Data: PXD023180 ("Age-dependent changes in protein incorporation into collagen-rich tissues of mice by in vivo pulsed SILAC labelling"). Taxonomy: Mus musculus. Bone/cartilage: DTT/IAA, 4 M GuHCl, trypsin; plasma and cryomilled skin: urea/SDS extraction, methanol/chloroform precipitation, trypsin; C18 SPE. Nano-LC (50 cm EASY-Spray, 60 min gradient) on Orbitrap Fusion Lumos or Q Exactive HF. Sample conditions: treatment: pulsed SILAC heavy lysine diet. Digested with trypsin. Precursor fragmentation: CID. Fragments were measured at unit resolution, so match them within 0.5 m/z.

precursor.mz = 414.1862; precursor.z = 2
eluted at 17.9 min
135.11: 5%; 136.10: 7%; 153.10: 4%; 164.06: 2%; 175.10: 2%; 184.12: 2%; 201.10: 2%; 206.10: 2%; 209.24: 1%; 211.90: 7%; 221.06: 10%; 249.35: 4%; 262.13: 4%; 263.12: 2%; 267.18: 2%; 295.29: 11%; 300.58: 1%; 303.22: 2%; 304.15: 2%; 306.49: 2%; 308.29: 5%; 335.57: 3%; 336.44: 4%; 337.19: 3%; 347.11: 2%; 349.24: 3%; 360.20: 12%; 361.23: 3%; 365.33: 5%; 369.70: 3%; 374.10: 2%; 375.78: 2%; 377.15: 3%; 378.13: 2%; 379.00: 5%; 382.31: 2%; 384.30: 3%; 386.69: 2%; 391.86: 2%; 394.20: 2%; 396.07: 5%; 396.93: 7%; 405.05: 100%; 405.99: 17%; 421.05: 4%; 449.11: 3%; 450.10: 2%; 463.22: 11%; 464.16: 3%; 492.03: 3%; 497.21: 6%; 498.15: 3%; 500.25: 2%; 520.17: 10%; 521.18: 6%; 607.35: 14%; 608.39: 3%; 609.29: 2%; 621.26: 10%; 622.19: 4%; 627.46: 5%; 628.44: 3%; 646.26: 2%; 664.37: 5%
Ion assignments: 262.13 [y2 +SR], 349.24 [y3 +S], 463.22 [y5 +GG], 520.17 [y6 +G], 607.35 [y7 +S], 664.37 [y8 +G], 221.06 [b2 +YG], 295.29 [y7-H2O++], 405.05 [prec-H2O++], 464.16 [y5 13C], 608.39 [y7 13C]
Proposed peptide: YGSGGGSSR (confidence 99%)
Mods: none
Theoretical neutral mass: 826.3569 Da
Intensity explained: 47%
Bonds covered: 6 of 8
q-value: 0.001
Protein: Keratin, type II cytoskeletal 1b (Krt77, Q6IFZ6)